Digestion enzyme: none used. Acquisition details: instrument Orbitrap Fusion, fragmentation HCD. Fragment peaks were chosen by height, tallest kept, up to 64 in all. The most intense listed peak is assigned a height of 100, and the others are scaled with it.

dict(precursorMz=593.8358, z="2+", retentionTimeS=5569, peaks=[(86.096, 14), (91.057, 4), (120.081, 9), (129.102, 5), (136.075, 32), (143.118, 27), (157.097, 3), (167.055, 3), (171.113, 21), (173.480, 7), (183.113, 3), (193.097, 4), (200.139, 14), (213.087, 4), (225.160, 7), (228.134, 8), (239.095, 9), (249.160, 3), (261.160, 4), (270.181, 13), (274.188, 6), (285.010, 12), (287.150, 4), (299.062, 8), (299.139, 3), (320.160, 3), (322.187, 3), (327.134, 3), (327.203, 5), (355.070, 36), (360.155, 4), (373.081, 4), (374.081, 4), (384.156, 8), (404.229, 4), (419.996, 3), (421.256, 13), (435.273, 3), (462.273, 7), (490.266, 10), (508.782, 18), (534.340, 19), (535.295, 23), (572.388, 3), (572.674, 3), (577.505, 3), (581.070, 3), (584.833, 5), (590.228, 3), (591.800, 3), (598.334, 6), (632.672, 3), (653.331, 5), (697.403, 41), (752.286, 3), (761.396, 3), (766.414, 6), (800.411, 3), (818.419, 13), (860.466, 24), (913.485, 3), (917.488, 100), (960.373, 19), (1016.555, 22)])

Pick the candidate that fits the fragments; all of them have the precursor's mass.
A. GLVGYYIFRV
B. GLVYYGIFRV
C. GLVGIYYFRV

A

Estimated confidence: 99%
Fragment annotation:
Imm-L/I	86.10
Imm-F	120.08
int(VG-CO)	129.10
Imm-Y	136.08
a2	143.12
int(VG)	157.10
b2	171.11
int(IF)	261.16
b3	270.18
y2	274.19
int(YY-CO)	299.14
int(VGY)	320.16
int(YY)	327.13
b4	327.20
int(GYY)	384.16
y3-NH3	404.23
y3	421.26
a5	462.27
b5	490.27
y8²⁺	508.78
y4	534.34
b9²⁺	535.30
prec-H2O²⁺	584.83
b6	653.33
y5	697.40
b7	766.41
y6	860.47
b8	913.49
y7	917.49
y8	1016.56